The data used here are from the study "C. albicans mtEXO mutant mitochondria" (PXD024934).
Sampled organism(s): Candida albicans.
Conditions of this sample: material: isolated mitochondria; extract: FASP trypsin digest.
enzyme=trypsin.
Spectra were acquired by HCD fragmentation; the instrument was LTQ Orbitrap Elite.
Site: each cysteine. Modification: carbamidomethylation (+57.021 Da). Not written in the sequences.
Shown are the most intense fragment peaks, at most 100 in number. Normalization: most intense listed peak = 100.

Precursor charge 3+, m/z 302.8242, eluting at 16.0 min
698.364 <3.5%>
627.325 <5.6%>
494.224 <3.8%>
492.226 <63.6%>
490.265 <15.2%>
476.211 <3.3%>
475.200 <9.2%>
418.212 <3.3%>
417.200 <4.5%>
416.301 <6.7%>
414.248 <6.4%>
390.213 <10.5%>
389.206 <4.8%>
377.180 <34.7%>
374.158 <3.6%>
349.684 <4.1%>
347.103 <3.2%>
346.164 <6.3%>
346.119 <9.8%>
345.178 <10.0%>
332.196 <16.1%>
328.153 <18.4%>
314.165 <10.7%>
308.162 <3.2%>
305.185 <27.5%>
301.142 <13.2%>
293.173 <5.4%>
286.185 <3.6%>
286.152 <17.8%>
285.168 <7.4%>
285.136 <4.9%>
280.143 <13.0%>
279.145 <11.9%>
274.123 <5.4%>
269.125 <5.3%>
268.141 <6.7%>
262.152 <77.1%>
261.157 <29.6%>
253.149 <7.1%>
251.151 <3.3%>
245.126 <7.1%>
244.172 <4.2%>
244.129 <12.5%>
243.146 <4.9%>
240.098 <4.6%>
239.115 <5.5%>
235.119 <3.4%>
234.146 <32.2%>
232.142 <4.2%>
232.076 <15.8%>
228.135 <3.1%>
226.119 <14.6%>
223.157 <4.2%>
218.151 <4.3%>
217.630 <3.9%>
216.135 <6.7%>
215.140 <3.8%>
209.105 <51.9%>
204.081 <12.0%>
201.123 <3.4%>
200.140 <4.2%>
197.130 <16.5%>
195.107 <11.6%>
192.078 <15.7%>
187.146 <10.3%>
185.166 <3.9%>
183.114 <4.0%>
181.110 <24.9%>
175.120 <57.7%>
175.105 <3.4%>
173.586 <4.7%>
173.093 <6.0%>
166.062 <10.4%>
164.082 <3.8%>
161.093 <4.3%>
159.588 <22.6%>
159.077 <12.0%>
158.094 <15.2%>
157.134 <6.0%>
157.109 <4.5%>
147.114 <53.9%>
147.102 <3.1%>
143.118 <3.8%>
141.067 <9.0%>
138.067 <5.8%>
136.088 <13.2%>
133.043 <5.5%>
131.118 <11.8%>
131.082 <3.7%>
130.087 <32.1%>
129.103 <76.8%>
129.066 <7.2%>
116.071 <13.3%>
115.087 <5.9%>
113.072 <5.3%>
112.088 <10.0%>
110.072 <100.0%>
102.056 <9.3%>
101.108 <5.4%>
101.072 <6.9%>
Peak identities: [(175.120, "y1"), (262.152, "y2"), (377.180, "y3"), (490.265, "y4"), (627.325, "y5"), (314.165, "y5^2+"), (698.364, "y6"), (349.684, "y6^2+"), (418.212, "y7^2+"), (279.145, "y7^3+"), (209.105, "b2"), (280.143, "b3"), (417.200, "b4"), (157.109, "y1-H2O"), (158.094, "y1-NH3"), (245.126, "y2-NH3"), (181.110, "a2"), (389.206, "a4"), (346.164, "internal-HAH"), (110.072, "imm H"), (112.088, "imm R-NH3")]
Shortlist:
#1 AHAHIDSR (prob. 0.99)
Modified residues: none | Theoretical neutral mass: 905.4468 Da | Matched intensity: 35% | Backbone bonds with an ion: 7 of 7 | Order not fixed by the main ion series: none